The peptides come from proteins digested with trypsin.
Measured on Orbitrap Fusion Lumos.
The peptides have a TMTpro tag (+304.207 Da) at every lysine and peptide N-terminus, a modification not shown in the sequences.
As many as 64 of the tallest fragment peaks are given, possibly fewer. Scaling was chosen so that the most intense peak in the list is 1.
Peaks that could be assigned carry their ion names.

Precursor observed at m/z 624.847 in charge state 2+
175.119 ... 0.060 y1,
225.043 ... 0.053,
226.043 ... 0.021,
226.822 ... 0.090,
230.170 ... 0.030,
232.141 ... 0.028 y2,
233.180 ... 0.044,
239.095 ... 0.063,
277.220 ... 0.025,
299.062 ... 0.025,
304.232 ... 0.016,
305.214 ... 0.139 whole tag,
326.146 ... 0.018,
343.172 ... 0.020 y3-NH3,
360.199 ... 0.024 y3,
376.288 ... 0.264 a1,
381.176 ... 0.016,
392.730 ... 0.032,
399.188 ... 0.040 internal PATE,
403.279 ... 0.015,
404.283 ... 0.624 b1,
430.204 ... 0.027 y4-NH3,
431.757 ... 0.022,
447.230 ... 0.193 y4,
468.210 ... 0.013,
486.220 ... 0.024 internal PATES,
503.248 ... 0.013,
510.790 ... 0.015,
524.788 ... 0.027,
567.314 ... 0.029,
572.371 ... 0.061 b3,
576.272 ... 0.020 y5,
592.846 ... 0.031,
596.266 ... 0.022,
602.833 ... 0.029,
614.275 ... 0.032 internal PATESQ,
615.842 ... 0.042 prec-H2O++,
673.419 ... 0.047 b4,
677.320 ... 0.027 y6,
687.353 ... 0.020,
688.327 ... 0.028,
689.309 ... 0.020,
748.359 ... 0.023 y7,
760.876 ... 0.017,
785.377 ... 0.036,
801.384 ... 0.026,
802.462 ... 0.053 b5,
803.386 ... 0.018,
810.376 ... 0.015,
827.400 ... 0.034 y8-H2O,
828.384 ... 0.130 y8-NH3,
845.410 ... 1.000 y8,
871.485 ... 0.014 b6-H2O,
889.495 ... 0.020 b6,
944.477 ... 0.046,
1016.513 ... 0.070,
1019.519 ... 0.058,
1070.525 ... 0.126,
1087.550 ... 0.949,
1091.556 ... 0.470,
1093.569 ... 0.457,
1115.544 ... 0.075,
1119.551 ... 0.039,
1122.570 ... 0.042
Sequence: VPATESQGR (99%)
Modifications: only the fixed ones; Molecular formula: C46[13C]7H90N14[15N]2O18; Calculated mass: 1247.6795 Da; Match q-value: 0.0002; Measured neutral mass: 1247.679 Da